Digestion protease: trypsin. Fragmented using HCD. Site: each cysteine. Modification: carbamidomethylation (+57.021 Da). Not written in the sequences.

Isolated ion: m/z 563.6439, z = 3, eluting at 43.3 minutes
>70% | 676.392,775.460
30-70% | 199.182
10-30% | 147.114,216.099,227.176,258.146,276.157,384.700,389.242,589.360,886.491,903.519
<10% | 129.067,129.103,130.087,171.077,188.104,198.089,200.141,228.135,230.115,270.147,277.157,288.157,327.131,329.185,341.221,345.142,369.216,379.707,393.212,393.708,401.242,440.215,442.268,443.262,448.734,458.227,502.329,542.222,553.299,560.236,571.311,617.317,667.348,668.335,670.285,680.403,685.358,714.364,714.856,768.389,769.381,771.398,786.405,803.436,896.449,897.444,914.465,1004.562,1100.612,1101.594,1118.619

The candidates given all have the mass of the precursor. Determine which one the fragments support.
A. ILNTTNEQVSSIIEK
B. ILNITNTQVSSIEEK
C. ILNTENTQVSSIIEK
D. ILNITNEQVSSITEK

Answer: C, ILNTENTQVSSIIEK. Counting the matched b and y ions gives 13 for A, 4 for B, 17 for C and 4 for D.

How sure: 99%
Peak assignments:
129.103 y1-H2O+
130.087 y1-NH3+
147.114 y1+
188.104 int(NT-CO)
198.089 int(NT-H2O)
199.182 a2+
200.141 int(LN-CO)
216.099 int(NT)
227.176 b2+
228.135 int(LN)
230.115 int(TQ)
258.146 y2-H2O+
270.147 int(SSI-H2O)
276.157 y2+
288.157 int(SSI)
327.131 int(NTE-H2O)
329.185 int(LNT)
341.221 b3+
345.142 int(NTE)
389.242 y3+
401.242 int(SSII)
442.268 b4+
443.262 y8-H2O++
458.227 int(LNTE)
502.329 y4+
553.299 b5-H2O+
571.311 b5+
589.360 y5+
667.348 b6-H2O+
668.335 b6-NH3+
676.392 y6+
685.358 b6+
768.389 b7-H2O+
769.381 b7-NH3+
775.460 y7+
786.405 b7+
886.491 y8-NH3+
896.449 b8-H2O+
897.444 b8-NH3+
903.519 y8+
914.465 b8+
1004.562 y9+
1100.612 y10-H2O+
1101.594 y10-NH3+
1118.619 y10+